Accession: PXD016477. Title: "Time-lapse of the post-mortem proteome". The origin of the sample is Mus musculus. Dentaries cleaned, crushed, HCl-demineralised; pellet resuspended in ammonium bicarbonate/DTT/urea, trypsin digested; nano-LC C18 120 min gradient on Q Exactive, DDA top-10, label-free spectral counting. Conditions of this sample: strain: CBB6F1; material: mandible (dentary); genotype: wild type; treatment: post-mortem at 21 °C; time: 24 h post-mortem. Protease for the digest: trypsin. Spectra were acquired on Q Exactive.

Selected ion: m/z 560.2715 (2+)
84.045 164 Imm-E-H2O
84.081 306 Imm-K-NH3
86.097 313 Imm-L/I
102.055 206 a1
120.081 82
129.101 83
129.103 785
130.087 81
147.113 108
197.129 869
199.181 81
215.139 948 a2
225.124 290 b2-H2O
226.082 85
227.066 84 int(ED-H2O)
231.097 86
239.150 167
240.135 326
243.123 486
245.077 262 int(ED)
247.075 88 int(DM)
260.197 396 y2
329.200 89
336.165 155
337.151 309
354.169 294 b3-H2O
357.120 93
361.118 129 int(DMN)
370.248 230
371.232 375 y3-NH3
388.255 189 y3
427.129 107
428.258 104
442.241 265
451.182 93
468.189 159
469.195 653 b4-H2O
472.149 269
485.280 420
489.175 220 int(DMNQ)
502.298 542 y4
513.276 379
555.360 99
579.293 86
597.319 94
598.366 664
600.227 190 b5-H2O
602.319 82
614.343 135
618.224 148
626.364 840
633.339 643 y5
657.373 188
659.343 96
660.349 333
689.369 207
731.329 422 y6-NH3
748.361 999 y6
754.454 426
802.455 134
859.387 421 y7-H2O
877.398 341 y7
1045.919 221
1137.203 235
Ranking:
#1 ELEDMNQKL, probability 99%
Modified residues: none
Theoretical neutral mass: 1118.5278 Da
Bond coverage: 6 of 8
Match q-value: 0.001
Taxon: Mus musculus
Stretches of unproven order: E1-L2, K8-L9